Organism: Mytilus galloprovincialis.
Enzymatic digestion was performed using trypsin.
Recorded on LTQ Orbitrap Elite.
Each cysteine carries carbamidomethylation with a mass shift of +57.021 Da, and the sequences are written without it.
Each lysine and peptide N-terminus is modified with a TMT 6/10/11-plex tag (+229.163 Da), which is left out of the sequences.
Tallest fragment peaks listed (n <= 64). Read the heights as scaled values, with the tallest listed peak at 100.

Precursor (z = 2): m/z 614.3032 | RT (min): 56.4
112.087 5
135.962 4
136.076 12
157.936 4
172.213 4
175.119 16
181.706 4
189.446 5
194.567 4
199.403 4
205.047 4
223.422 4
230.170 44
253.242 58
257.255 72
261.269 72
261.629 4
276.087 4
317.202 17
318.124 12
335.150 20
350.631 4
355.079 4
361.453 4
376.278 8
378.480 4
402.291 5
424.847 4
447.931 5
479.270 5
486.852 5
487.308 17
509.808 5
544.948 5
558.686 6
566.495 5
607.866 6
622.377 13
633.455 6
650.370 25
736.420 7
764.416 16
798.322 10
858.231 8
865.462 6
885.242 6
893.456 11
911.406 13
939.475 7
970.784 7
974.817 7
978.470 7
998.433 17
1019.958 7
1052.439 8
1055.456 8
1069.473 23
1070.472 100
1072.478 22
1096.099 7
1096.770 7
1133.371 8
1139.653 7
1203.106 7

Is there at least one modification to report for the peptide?
No.

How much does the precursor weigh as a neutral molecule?
1226.592 Da, obtained as 2 × (m/z − 1.00728).

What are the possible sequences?
SIGYNECR, probability 0.99

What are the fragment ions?
230.170 → cleaved tag
650.370 → b4
335.150 → y2
317.202 → b1
487.308 → b3
764.416 → b5
175.119 → y1
911.406 → y7
622.377 → a4
318.124 → y2-NH3
136.076 → Y immonium
893.456 → b6
798.322 → y6
736.420 → a5
865.462 → a6
402.291 → a2
112.087 → R-NH3 immonium

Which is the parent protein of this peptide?
Uncharacterized protein (MGAL_10B061575, A0A8B6EA84), residues 304 to 311.

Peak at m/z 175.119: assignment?
m/z 175.119 is labelled y1, which refers to the last residue (R), charge 1+.

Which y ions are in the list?
y1, y2, y6 and y7.